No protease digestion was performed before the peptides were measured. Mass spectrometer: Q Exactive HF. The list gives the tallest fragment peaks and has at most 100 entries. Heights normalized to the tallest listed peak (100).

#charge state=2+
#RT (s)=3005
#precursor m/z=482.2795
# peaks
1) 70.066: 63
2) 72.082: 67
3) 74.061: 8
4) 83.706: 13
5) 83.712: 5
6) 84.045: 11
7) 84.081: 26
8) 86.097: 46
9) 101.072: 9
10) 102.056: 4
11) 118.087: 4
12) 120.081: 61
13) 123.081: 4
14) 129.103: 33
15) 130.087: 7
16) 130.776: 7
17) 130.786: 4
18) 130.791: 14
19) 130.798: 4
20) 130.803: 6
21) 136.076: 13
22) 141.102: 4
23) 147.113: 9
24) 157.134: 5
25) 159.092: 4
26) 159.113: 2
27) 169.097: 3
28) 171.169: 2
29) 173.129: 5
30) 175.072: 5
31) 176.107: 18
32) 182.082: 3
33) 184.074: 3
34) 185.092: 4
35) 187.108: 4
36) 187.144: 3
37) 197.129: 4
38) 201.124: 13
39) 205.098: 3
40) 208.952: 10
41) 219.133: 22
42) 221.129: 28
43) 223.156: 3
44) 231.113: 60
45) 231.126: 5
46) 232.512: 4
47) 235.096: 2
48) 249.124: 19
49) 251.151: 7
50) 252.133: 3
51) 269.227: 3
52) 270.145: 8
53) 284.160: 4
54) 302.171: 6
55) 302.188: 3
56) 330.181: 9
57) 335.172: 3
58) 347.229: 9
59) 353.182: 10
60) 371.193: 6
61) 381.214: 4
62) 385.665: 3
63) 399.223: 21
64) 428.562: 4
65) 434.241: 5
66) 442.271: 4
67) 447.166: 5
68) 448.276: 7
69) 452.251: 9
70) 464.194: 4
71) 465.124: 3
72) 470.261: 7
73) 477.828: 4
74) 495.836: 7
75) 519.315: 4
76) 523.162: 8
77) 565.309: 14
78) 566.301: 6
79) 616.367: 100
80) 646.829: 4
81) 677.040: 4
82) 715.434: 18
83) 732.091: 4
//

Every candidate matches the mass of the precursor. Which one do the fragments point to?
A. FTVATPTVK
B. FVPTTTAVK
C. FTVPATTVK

Best fit: C
Matching b and y ions: 5 for A, 2 for B and 7 for C.

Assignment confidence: confident
Explained peaks: 147.113 [y1], 347.229 [y3], 448.276 [y4], 519.315 [y5], 616.367 [y6], 715.434 [y7], 249.124 [b2], 129.103 [y1-H2O], 130.087 [y1-NH3], 231.113 [b2-H2O], 330.181 [b3-H2O], 221.129 [a2], 141.102 [int PA-CO], 169.097 [int PA], 173.129 [int TV-CO], 197.129 [int VP], 201.124 [int TV], 252.133 [int PAT-H2O], 270.145 [int PAT], 284.160 [int TTV-H2O], 302.171 [int TTV], 371.193 [int PATT], 470.261 [int PATTV], 70.066 [immonium P], 72.082 [immonium V], 74.061 [immonium T], 84.081 [immonium K-NH3], 120.081 [immonium F]